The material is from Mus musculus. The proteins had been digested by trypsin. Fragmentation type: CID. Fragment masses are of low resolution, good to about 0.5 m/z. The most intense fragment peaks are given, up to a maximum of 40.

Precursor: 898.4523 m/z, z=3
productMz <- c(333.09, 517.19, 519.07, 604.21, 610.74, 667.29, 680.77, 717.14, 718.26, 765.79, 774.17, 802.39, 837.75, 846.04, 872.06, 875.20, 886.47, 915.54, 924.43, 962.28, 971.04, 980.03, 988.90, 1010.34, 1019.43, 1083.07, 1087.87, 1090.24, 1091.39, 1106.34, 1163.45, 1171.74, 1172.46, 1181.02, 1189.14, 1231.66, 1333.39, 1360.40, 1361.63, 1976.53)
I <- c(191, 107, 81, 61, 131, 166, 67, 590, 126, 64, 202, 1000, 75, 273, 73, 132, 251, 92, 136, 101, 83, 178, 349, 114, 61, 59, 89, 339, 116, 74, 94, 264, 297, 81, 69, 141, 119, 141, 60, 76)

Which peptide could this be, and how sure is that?
[+229.1629]-STVSGLTSGSGGLGNVDEEPTSVTGR - 99%

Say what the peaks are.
{"333.09": "y3", "517.19": "b3", "519.07": "y5", "604.21": "b4", "610.74": "b12++", "667.29": "b13++", "680.77": "y13++", "717.14": "y7", "718.26": "y7 13C", "765.79": "y15++", "774.17": "b6", "802.39": "b16++", "837.75": "y17++", "846.04": "y8", "875.20": "b7", "915.54": "b18-H2O++", "924.43": "b18++", "962.28": "b8", "980.03": "b19-H2O++", "988.90": "b19++", "1019.43": "b9", "1087.87": "b21++", "1090.24": "y10", "1091.39": "y10 13C", "1106.34": "b10", "1163.45": "b11", "1171.74": "b23-H2O++", "1181.02": "b23++", "1231.66": "b24++", "1333.39": "b13", "1360.40": "y13", "1976.53": "b19"}

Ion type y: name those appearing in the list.
y3, y5, y7, y8, y10, y13, y15 and y17.